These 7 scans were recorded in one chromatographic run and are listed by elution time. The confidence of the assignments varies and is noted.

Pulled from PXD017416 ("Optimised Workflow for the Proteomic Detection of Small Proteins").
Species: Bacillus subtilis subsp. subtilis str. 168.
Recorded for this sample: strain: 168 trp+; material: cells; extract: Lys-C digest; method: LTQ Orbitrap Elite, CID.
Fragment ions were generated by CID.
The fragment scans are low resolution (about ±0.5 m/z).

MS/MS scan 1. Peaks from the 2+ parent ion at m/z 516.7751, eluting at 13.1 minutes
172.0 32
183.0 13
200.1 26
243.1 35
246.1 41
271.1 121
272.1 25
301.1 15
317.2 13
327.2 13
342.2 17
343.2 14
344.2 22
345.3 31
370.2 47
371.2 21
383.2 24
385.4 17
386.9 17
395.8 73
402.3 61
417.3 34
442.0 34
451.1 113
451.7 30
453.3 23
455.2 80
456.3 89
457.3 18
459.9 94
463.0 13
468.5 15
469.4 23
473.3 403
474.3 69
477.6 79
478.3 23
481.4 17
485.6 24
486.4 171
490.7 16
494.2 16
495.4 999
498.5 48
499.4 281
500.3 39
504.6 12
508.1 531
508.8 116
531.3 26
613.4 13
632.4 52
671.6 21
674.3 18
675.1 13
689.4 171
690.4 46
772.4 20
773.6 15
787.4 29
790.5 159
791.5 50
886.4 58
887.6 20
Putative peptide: [Carbamyl]-AQTGTERVK - good
Theoretical neutral mass: 1031.5360 Da | Explained intensity: 32% | Protein: Pyridoxal 5'-phosphate synthase subunit PdxS (pdxS, P37527) | Organism: Bacillus subtilis
Marked peaks:
172.0 32 n/a
183.0 13 n/a
200.1 26 n/a
243.1 35 b2
246.1 41 y2
271.1 121 n/a
272.1 25 n/a
301.1 15 n/a
317.2 13 n/a
327.2 13 n/a
342.2 17 n/a
343.2 14 n/a
344.2 22 b3
345.3 31 y6(2+)
370.2 47 n/a
371.2 21 n/a
383.2 24 b4-H2O
385.4 17 n/a
386.9 17 n/a
395.8 73 y7(2+)
402.3 61 y3
417.3 34 n/a
442.0 34 n/a
451.1 113 n/a
451.7 30 n/a
453.3 23 n/a
455.2 80 n/a
456.3 89 n/a
457.3 18 n/a
459.9 94 y8(2+)
463.0 13 n/a
468.5 15 n/a
469.4 23 n/a
473.3 403 n/a
474.3 69 n/a
477.6 79 n/a
478.3 23 n/a
481.4 17 n/a
485.6 24 n/a
486.4 171 n/a
490.7 16 n/a
494.2 16 n/a
495.4 999 n/a
498.5 48 n/a
499.4 281 n/a
500.3 39 n/a
504.6 12 n/a
508.1 531 precursor-H2O(2+)
508.8 116 n/a
531.3 26 y4
613.4 13 n/a
632.4 52 y5
671.6 21 n/a
674.3 18 n/a
675.1 13 n/a
689.4 171 y6
690.4 46 y6 isotope
772.4 20 y7-H2O
773.6 15 n/a
787.4 29 b7
790.5 159 y7
791.5 50 y7 isotope
886.4 58 b8
887.6 20 b8 isotope

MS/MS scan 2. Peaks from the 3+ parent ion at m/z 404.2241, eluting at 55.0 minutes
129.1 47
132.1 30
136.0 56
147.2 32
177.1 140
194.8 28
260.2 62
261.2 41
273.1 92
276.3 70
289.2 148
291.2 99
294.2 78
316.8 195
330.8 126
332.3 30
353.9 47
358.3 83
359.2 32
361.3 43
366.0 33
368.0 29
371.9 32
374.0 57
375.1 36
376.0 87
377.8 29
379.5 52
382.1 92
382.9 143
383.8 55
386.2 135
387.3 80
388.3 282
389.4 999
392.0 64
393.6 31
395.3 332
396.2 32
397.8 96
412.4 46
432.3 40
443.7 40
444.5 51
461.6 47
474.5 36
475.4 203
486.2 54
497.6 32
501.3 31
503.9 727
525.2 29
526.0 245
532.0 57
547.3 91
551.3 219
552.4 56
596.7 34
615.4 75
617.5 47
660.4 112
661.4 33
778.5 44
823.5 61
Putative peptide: [Carbamidomethyl]-FGREIYVAAK - fair
Marked peaks:
129.1 47 y1-H2O
132.1 30 n/a
136.0 56 imm. Y
147.2 32 y1
177.1 140 a1
194.8 28 n/a
260.2 62 n/a
261.2 41 n/a
273.1 92 n/a
276.3 70 y5(2+)
289.2 148 y3
291.2 99 n/a
294.2 78 n/a
316.8 195 n/a
330.8 126 b5(2+)
332.3 30 n/a
353.9 47 n/a
358.3 83 n/a
359.2 32 n/a
361.3 43 n/a
366.0 33 n/a
368.0 29 n/a
371.9 32 n/a
374.0 57 n/a
375.1 36 n/a
376.0 87 n/a
377.8 29 n/a
379.5 52 n/a
382.1 92 n/a
382.9 143 n/a
383.8 55 n/a
386.2 135 n/a
387.3 80 n/a
388.3 282 y4
389.4 999 n/a
392.0 64 n/a
393.6 31 n/a
395.3 332 n/a
396.2 32 n/a
397.8 96 n/a
412.4 46 n/a
432.3 40 n/a
443.7 40 n/a
444.5 51 n/a
461.6 47 n/a
474.5 36 n/a
475.4 203 y8(2+)
486.2 54 n/a
497.6 32 n/a
501.3 31 n/a
503.9 727 y9(2+)
525.2 29 n/a
526.0 245 n/a
532.0 57 n/a
547.3 91 b4
551.3 219 y5
552.4 56 y5 isotope
596.7 34 n/a
615.4 75 n/a
617.5 47 n/a
660.4 112 b5
661.4 33 b5 isotope
778.5 44 n/a
823.5 61 b6

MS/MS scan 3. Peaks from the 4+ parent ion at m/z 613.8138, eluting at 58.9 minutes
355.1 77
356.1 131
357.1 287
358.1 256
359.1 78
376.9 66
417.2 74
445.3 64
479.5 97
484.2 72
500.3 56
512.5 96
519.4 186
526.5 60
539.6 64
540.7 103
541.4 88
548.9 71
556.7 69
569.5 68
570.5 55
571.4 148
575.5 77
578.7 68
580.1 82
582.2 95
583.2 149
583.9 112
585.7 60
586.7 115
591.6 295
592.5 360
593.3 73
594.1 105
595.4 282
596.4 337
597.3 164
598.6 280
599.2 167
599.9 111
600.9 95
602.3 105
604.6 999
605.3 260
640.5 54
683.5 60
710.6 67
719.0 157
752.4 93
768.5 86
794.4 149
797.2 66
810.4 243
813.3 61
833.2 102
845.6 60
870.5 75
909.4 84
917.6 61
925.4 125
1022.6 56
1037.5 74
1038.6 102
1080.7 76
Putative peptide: HHNTYVTNLNK[Carbamyl]AVEGNTALANK - tentative
Marked peaks:
355.1 77 n/a
356.1 131 n/a
357.1 287 n/a
358.1 256 n/a
359.1 78 n/a
376.9 66 b6(2+)
417.2 74 n/a
445.3 64 y4
479.5 97 n/a
484.2 72 b8(2+)
500.3 56 n/a
512.5 96 n/a
519.4 186 n/a
526.5 60 n/a
539.6 64 n/a
540.7 103 b9(2+)
541.4 88 n/a
548.9 71 n/a
556.7 69 n/a
569.5 68 n/a
570.5 55 n/a
571.4 148 n/a
575.5 77 n/a
578.7 68 n/a
580.1 82 n/a
582.2 95 n/a
583.2 149 n/a
583.9 112 n/a
585.7 60 n/a
586.7 115 n/a
591.6 295 n/a
592.5 360 n/a
593.3 73 n/a
594.1 105 n/a
595.4 282 n/a
596.4 337 n/a
597.3 164 n/a
598.6 280 n/a
599.2 167 n/a
599.9 111 n/a
600.9 95 n/a
602.3 105 n/a
604.6 999 n/a
605.3 260 n/a
640.5 54 n/a
683.5 60 b11(2+)
710.6 67 n/a
719.0 157 b12(2+)
752.4 93 b6
768.5 86 b13(2+)
794.4 149 n/a
797.2 66 n/a
810.4 243 n/a
813.3 61 n/a
833.2 102 b14(2+)
845.6 60 n/a
870.5 75 n/a
909.4 84 b16-H2O(2+)
917.6 61 y9
925.4 125 n/a
1022.6 56 n/a
1037.5 74 n/a
1038.6 102 n/a
1080.7 76 n/a

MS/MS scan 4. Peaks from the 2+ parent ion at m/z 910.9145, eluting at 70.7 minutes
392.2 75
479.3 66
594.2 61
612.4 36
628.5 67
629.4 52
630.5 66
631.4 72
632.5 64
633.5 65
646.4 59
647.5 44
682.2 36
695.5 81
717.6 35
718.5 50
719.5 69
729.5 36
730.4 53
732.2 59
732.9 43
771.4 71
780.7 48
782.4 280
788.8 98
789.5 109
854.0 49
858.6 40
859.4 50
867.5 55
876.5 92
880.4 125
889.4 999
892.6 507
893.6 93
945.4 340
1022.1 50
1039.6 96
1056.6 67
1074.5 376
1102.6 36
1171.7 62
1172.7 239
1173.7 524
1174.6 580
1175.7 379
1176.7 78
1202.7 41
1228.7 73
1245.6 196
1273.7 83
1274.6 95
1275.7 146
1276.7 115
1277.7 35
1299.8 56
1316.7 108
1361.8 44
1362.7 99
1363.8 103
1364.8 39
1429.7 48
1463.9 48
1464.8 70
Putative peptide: FEDLAK[Carbamyl]EYSTDSSASK - good
Theoretical neutral mass: 1819.8112 Da | Explained intensity: 26% | Protein: Foldase protein PrsA (prsA, P24327) | Organism: Bacillus subtilis
Marked peaks:
392.2 75 n/a
479.3 66 y5
594.2 61 y6
612.4 36 n/a
628.5 67 n/a
629.4 52 n/a
630.5 66 n/a
631.4 72 n/a
632.5 64 n/a
633.5 65 n/a
646.4 59 n/a
647.5 44 n/a
682.2 36 n/a
695.5 81 y7
717.6 35 n/a
718.5 50 n/a
719.5 69 a6
729.5 36 b6-H2O
730.4 53 b6-NH3
732.2 59 n/a
732.9 43 n/a
771.4 71 n/a
780.7 48 n/a
782.4 280 y8
788.8 98 n/a
789.5 109 n/a
854.0 49 n/a
858.6 40 b7-H2O
859.4 50 b7-NH3
867.5 55 n/a
876.5 92 b7
880.4 125 n/a
889.4 999 n/a
892.6 507 n/a
893.6 93 n/a
945.4 340 y9
1022.1 50 n/a
1039.6 96 b8
1056.6 67 y10-H2O
1074.5 376 y10
1102.6 36 n/a
1171.7 62 n/a
1172.7 239 n/a
1173.7 524 n/a
1174.6 580 n/a
1175.7 379 n/a
1176.7 78 n/a
1202.7 41 n/a
1228.7 73 y11-NH3
1245.6 196 y11
1273.7 83 n/a
1274.6 95 n/a
1275.7 146 n/a
1276.7 115 n/a
1277.7 35 n/a
1299.8 56 n/a
1316.7 108 y12
1361.8 44 n/a
1362.7 99 n/a
1363.8 103 n/a
1364.8 39 n/a
1429.7 48 n/a
1463.9 48 n/a
1464.8 70 n/a

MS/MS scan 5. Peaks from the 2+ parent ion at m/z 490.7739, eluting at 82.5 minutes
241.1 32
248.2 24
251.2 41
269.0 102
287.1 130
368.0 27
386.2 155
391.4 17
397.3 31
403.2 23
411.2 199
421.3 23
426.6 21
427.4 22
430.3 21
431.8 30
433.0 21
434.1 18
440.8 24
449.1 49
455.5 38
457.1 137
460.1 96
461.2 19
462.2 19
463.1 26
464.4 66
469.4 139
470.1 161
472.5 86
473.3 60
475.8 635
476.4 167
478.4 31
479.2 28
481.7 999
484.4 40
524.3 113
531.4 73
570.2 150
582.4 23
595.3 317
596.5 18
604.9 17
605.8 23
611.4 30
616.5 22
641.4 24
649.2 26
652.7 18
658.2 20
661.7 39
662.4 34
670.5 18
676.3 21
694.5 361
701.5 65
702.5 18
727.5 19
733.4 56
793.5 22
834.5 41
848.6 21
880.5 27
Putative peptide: [Carbamyl]-GSVVALYTK - good
Theoretical neutral mass: 979.5338 Da | Explained intensity: 54% | Protein: Surfactin synthase subunit 3 (srfAC, Q08787) | Organism: Bacillus subtilis
Marked peaks:
241.1 32 n/a
248.2 24 y2
251.2 41 n/a
269.0 102 b3-H2O
287.1 130 b3
368.0 27 n/a
386.2 155 b4
391.4 17 n/a
397.3 31 y7(2+)
403.2 23 n/a
411.2 199 y3
421.3 23 n/a
426.6 21 n/a
427.4 22 n/a
430.3 21 n/a
431.8 30 n/a
433.0 21 n/a
434.1 18 n/a
440.8 24 y8(2+)
449.1 49 n/a
455.5 38 n/a
457.1 137 b5
460.1 96 n/a
461.2 19 n/a
462.2 19 n/a
463.1 26 n/a
464.4 66 n/a
469.4 139 n/a
470.1 161 n/a
472.5 86 n/a
473.3 60 n/a
475.8 635 n/a
476.4 167 n/a
478.4 31 n/a
479.2 28 n/a
481.7 999 precursor-H2O(2+)
484.4 40 n/a
524.3 113 y4
531.4 73 n/a
570.2 150 b6
582.4 23 n/a
595.3 317 y5
596.5 18 y5 isotope
604.9 17 n/a
605.8 23 n/a
611.4 30 n/a
616.5 22 n/a
641.4 24 n/a
649.2 26 n/a
652.7 18 n/a
658.2 20 n/a
661.7 39 n/a
662.4 34 n/a
670.5 18 n/a
676.3 21 y6-H2O
694.5 361 y6
701.5 65 n/a
702.5 18 n/a
727.5 19 n/a
733.4 56 b7
793.5 22 y7
834.5 41 b8
848.6 21 n/a
880.5 27 y8

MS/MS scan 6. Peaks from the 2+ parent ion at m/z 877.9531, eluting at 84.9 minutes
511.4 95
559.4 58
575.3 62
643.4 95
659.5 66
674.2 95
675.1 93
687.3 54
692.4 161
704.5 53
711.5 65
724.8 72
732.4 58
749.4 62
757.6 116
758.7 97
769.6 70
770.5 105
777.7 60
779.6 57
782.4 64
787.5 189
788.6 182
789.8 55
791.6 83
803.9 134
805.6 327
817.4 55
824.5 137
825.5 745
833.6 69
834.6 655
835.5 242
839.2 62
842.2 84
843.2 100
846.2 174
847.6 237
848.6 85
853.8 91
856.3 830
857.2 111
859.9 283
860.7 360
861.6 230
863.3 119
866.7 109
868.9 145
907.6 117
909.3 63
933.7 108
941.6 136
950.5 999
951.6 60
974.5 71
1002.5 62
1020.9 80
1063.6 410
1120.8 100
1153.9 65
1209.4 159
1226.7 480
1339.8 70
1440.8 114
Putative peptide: TNVTLYIPQK[Carbamyl]EYDK - fair; else TNVTLYIPQKEYDK[Carbamyl] - speculative
The doubt is over which residue is modified.
Protein: Uncharacterized protein YvlB (yvlB, O34628) | Organism: Bacillus subtilis
Marked peaks (top candidate):
511.4 95 b5-H2O
559.4 58 n/a
575.3 62 n/a
643.4 95 n/a
659.5 66 n/a
674.2 95 n/a
675.1 93 n/a
687.3 54 n/a
692.4 161 b6
704.5 53 n/a
711.5 65 n/a
724.8 72 n/a
732.4 58 n/a
749.4 62 n/a
757.6 116 n/a
758.7 97 n/a
769.6 70 n/a
770.5 105 y12(2+)
777.7 60 n/a
779.6 57 n/a
782.4 64 n/a
787.5 189 b7-H2O
788.6 182 n/a
789.8 55 n/a
791.6 83 n/a
803.9 134 n/a
805.6 327 b7
817.4 55 n/a
824.5 137 n/a
825.5 745 n/a
833.6 69 n/a
834.6 655 n/a
835.5 242 n/a
839.2 62 n/a
842.2 84 n/a
843.2 100 n/a
846.2 174 n/a
847.6 237 n/a
848.6 85 n/a
853.8 91 n/a
856.3 830 n/a
857.2 111 n/a
859.9 283 n/a
860.7 360 n/a
861.6 230 n/a
863.3 119 n/a
866.7 109 n/a
868.9 145 precursor-H2O(2+)
907.6 117 n/a
909.3 63 n/a
933.7 108 n/a
941.6 136 n/a
950.5 999 y7
951.6 60 y7 isotope
974.5 71 n/a
1002.5 62 n/a
1020.9 80 n/a
1063.6 410 y8
1120.8 100 n/a
1153.9 65 n/a
1209.4 159 n/a
1226.7 480 y9
1339.8 70 y10
1440.8 114 y11

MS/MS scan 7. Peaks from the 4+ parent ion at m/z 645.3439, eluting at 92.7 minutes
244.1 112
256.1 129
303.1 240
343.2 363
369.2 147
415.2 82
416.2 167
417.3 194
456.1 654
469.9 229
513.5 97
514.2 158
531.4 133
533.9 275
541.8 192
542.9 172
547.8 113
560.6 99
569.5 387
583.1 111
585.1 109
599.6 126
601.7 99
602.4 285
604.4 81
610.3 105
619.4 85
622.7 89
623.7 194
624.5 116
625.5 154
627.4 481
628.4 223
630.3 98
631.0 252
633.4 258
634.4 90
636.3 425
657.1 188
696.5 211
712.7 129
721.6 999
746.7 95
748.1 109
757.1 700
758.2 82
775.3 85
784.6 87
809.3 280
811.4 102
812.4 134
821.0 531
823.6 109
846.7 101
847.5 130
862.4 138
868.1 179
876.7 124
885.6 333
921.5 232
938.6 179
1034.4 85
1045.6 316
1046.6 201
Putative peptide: NLRLQALEQAEDLPMPK[Carbamyl]PDKTK - tentative; else NLRLQALEQAEDLPMPKPDK[Carbamyl]TK - speculative
The doubt is over which residue is modified.
Marked peaks (top candidate):
244.1 112 n/a
256.1 129 n/a
303.1 240 n/a
343.2 363 n/a
369.2 147 n/a
415.2 82 n/a
416.2 167 n/a
417.3 194 n/a
456.1 654 n/a
469.9 229 b8(2+)
513.5 97 n/a
514.2 158 n/a
531.4 133 n/a
533.9 275 n/a
541.8 192 n/a
542.9 172 n/a
547.8 113 n/a
560.6 99 n/a
569.5 387 b10(2+)
583.1 111 n/a
585.1 109 n/a
599.6 126 y10(2+)
601.7 99 n/a
602.4 285 n/a
604.4 81 n/a
610.3 105 n/a
619.4 85 n/a
622.7 89 n/a
623.7 194 n/a
624.5 116 n/a
625.5 154 n/a
627.4 481 n/a
628.4 223 n/a
630.3 98 n/a
631.0 252 n/a
633.4 258 n/a
634.4 90 n/a
636.3 425 n/a
657.1 188 y11(2+)
696.5 211 b6
712.7 129 n/a
721.6 999 y12(2+)
746.7 95 n/a
748.1 109 b13(2+) or y13-H2O(2+)
757.1 700 y13(2+)
758.2 82 n/a
775.3 85 n/a
784.6 87 n/a
809.3 280 n/a
811.4 102 n/a
812.4 134 n/a
821.0 531 y14(2+)
823.6 109 n/a
846.7 101 n/a
847.5 130 n/a
862.4 138 n/a
868.1 179 n/a
876.7 124 n/a
885.6 333 y15(2+)
921.5 232 n/a
938.6 179 b8
1034.4 85 n/a
1045.6 316 n/a
1046.6 201 n/a